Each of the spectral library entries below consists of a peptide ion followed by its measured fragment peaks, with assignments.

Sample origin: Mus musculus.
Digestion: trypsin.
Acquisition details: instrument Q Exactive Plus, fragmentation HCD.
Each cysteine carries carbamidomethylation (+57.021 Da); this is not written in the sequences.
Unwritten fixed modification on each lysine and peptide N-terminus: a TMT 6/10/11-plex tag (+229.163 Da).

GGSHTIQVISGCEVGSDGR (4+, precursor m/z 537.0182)
101.07=20 "Imm-Q", 102.06=19 "Imm-E",
110.07=94 "Imm-H", 120.08=54,
133.04=13 "Imm-C(cam)", 133.06=20,
136.08=78, 143.12=66,
158.09=18 "y(1)-17", 159.08=6,
175.12=59 "y(1)", 176.16=10,
183.11=14, 188.16=10,
223.15=12, 230.17=100 "whole tag",
232.14=39 "y(2)", 237.17=41,
242.19=13, 245.18=25,
247.20=9, 248.18=14,
251.15=9, 258.10=5,
263.19=5, 274.21=16,
275.12=10, 276.17=18,
277.14=5, 284.66=5 "b(4)^2",
298.10=5, 304.10=6,
313.17=5, 313.24=5,
317.66=15, 318.14=9,
326.17=11 "b(5)-18^2", 326.67=13,
335.18=21 "b(5)^2", 337.15=5,
348.22=55, 360.65=25,
374.90=14, 376.27=54,
377.20=6, 382.71=10 "b(6)-18^2",
391.72=11 "b(6)^2", 392.22=12,
400.23=6, 403.19=5,
405.74=15, 406.30=25,
413.12=29, 430.28=11,
441.75=5, 446.74=5 "b(7)-18^2",
455.75=56 "b(7)^2", 473.29=5,
473.33=91, 475.31=10,
475.34=5, 475.81=21,
477.32=23, 479.27=12,
491.22=37 "y(5)", 505.29=31 "b(8)^2",
505.79=35 "b(8)^2 M+1", 519.35=10,
520.35=10, 522.19=15,
528.28=12, 541.28=5,
550.18=34, 559.31=11,
570.31=13, 579.66=13,
584.80=12, 590.29=11 "y(6)",
590.41=15, 593.31=38,
598.80=11, 634.30=25,
648.83=47, 656.37=12,
657.34=19, 663.27=5,
676.87=12, 678.41=5,
683.39=15, 702.39=10,
705.43=6, 720.28=24,
726.40=16, 726.90=35,
733.88=12, 742.90=16,
747.39=23, 806.48=31,
905.54=5, 1028.49=5
Est. probability: 99%

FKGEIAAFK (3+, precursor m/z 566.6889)
101.07=2, 102.06=4 "Imm-E",
110.07=22, 120.08=22 "Imm-F",
123.04=4, 136.08=9,
137.06=4, 155.12=3,
156.12=3, 158.09=3,
158.14=3, 159.09=4,
159.13=4, 173.15=8,
175.12=12, 175.16=5,
176.16=6, 186.15=6,
188.16=11, 197.08=4,
211.09=3, 218.15=4,
219.15=4, 221.16=5,
229.17=4, 230.17=100 "whole tag",
247.14=3, 248.18=18,
257.16=3, 271.11=3,
292.16=6, 293.17=6,
299.68=3, 301.16=6,
347.17=3, 349.24=6 "a(1)",
353.75=7, 358.23=3,
365.22=2, 366.22=1,
367.75=4 "b(2)^2", 368.23=3,
376.27=42 "y(1)", 377.24=9 "b(1)",
386.26=3, 396.26=5 "b(3)^2",
432.27=3, 445.30=4,
446.78=27, 460.28=4,
460.78=53 "b(4)^2", 481.81=5,
503.33=12, 516.83=3,
517.32=24 "b(5)^2", 523.34=24 "y(2)",
528.78=3, 531.34=3,
536.31=3, 538.85=5,
552.84=23 "b(6)^2", 560.69=1 "p-18^3",
574.36=4, 577.37=2,
579.53=2, 588.36=18 "b(7)^2",
594.38=18 "y(3)", 595.87=2,
598.33=3, 647.90=3,
659.40=4, 661.41=9 "y(8)^2",
662.40=3, 665.42=26 "y(4)",
670.90=5, 734.95=6,
735.45=6, 761.95=3,
763.45=4, 764.44=4,
766.44=3, 770.47=23,
770.97=41, 771.47=43,
771.97=46, 778.50=10 "y(5)",
876.51=3, 892.56=1 "a(4)",
920.55=7 "b(4)", 946.55=3 "y(7)-18",
947.55=3, 964.56=6 "y(7)",
1019.59=2, 1033.64=3 "b(5)",
1104.68=6 "b(6)", 1167.67=3,
1175.71=4 "b(7)", 1381.80=4,
1383.80=8, 1387.82=7
Est. probability: 99%